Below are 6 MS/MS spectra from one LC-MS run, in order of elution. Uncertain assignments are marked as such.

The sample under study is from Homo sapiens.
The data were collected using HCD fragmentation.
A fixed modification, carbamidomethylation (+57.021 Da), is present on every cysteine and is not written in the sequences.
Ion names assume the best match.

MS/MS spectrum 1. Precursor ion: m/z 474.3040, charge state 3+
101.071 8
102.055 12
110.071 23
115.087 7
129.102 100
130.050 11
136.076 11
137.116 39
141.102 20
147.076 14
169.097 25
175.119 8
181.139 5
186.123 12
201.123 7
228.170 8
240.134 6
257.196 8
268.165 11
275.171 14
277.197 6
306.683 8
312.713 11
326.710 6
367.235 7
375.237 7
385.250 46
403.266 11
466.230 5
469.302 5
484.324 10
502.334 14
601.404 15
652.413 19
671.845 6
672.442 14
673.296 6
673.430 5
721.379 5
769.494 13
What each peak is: 147.076 = y1 +Q, 275.171 = y2 +K, 403.266 = y3 +K, 502.334 = y4 +V, 601.404 = y5 +V, 672.442 = y6 +A, 769.494 = y7 +P, 385.250 = y7^2+, 186.123 = b2 +GK, 484.324 = b5 +KVA, 652.413 = b7 +PA, 326.710 = b7^2+, 375.237 = b8^2+ +P, 130.050 = y1-NH3, 169.097 = b2-NH3, 228.170 = int KV, 240.134 = int APA, 257.196 = int KK, 268.165 = int VAP, 367.235 = int PAVV, 101.071 = Imm-Q
ID: GKKVAPAPAVVKKQ - 99%
Bonds covered: 9 of 13
Neutral mass: 1419.890 Da

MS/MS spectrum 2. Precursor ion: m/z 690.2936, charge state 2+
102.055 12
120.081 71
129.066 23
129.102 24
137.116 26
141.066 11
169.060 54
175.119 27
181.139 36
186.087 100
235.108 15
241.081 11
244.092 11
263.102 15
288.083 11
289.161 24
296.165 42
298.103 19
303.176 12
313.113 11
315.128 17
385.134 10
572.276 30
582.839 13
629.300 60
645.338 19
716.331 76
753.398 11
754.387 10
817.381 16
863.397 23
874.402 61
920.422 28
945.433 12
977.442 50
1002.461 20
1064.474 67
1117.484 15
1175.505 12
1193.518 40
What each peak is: 175.119 = y1 +R, 289.161 = y2 +N, 572.276 = y5 +PGE, 629.300 = y6 +G, 716.331 = y7 +S, 863.397 = y8 +F, 920.422 = y9 +G, 977.442 = y10 +G, 1064.474 = y11 +S, 1193.518 = y12 +E, 186.087 = b2 +GQ, 315.128 = b3 +E, 1175.505 = y12-H2O, 169.060 = b2-NH3, 298.103 = b3-NH3, 385.134 = b4-NH3, 235.108 = int FS, 244.092 = int EN, 102.055 = Imm-E, 120.081 = Imm-F
ID: GQESGGFSGPGENR selected as M+1 - 90%
Bonds covered: 10 of 13
Neutral mass: 1378.573 Da (M+1 peak)

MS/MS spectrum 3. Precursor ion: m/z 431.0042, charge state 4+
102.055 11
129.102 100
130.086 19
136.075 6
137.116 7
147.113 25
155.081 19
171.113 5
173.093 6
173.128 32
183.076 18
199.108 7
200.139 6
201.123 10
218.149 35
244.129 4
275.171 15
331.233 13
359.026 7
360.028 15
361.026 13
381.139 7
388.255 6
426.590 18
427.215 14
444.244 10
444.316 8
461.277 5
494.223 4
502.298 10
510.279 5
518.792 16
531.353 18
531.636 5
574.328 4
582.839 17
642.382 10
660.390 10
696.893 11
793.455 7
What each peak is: 147.113 = y1 +K, 218.149 = y2 +A, 275.171 = y3 +G, 388.255 = y4 +I, 502.298 = y5 +N, 793.455 = y7 +YK, 461.277 = y8^2+ +K, 518.792 = y9^2+ +D, 582.839 = y10^2+ +K, 426.590 = y11^3+ +L, 696.893 = y12^2+ +D, 531.636 = y14^3+ +SI, 444.244 = b4, 129.102 = y1-H2O, 130.086 = y1-NH3, 200.139 = y2-H2O, 201.123 = y2-NH3, 510.279 = y9-NH3^2+, 574.328 = y10-NH3^2+, 199.108 = b2-NH3, 427.215 = b4-NH3, 171.113 = int IG, 244.129 = int KD, 136.075 = Imm-Y
ID: KSIDLKDKYKNIGAK - 99%
Bonds covered: 12 of 14
Neutral mass: 1719.988 Da

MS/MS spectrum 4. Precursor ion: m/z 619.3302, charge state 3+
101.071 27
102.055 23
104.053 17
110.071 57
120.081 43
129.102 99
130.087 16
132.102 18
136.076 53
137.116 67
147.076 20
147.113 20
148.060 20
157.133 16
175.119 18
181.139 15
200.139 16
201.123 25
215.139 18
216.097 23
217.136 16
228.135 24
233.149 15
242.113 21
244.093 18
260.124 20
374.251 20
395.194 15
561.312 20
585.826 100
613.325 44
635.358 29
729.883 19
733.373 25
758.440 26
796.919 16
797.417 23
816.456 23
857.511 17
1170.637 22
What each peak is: 175.119 = y1 +R, 374.251 = y3 +KA, 816.456 = y7, 1170.637 = y10 +PEK, 585.826 = y10^2+, 635.358 = y11^2+ +V, 244.093 = b2 +QD, 101.071 = a1, 216.097 = a2, 613.325 = precursor-H2O^3+, 102.055 = Imm-E
ID: QDTIEVPEKDLVDKAR - 90%
Bonds covered: 6 of 15
Neutral mass: 1854.969 Da

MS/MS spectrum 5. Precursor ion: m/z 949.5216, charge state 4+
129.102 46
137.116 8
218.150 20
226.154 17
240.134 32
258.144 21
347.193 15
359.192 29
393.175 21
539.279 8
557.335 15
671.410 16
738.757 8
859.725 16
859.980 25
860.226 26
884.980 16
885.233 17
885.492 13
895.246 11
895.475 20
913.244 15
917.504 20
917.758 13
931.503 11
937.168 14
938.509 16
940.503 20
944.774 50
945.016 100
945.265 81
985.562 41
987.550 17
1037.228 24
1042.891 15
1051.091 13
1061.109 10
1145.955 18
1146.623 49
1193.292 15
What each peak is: 218.150 = y2 +AK, 347.193 = y3 +E, 671.410 = y6 +PKV, 985.562 = y10, 557.335 = y11^2+ +K, 1037.228 = y30^3+, 1145.955 = y33^3+ +PKT, 859.725 = y33^4+, 258.144 = b2 +EK, 359.192 = b3 +T, 937.168 = b26^3+, 129.102 = y1-H2O, 240.134 = b2-H2O, 938.509 = b18-H2O^2+, 944.774 = precursor-H2O^4+, 945.016 = precursor-NH3^4+, 226.154 = int PK, 859.980 = y33^4+ M+1, 860.226 = y33^4+ M+2, 945.265 = precursor-NH3^4+ M+1
ID: EKTPKTPKGPSSVEDIKAKMQASIEKGGSLPKVEAK selected as M+1 - 45%; EKTPKTPKGPSSVEDIKAKMQ[Deamidated]ASIEKGGSLPKVEAK - 15%; something else - 40%
Neutral mass: 3794.057 Da (M+1 peak)

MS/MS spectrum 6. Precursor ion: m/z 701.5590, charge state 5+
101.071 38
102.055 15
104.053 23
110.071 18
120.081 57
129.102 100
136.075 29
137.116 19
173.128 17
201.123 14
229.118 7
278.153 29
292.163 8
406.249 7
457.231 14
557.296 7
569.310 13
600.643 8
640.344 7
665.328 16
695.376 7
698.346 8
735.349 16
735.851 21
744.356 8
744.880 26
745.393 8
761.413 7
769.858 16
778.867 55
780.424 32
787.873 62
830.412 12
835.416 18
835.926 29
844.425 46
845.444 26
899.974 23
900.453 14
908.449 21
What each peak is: 278.153 = y2 +KM, 406.249 = y3 +K, 569.310 = y4 +Y, 640.344 = y5 +A, 780.424 = y13^2+, 665.328 = b12^2+, 744.356 = b14^2+ +AS, 787.873 = b15^2+ +S, 844.425 = b16^2+ +L, 908.449 = b17^2+ +Q, 835.926 = y14-NH3^2+, 899.974 = y15-NH3^2+, 735.349 = b14-H2O^2+, 735.851 = b14-NH3^2+, 778.867 = b15-H2O^2+, 835.416 = b16-H2O^2+, 173.128 = int SL-CO, 201.123 = int SL, 292.163 = int YK, 101.071 = Imm-Q, 102.055 = Imm-E, 104.053 = Imm-M, 120.081 = Imm-F, 136.075 = Imm-Y
ID: KDSETGENIRQAASSLQQASLKLFEMAYKKM selected as M+1 - 90%
Bonds covered: 10 of 30
Neutral mass: 3502.759 Da (M+1 peak)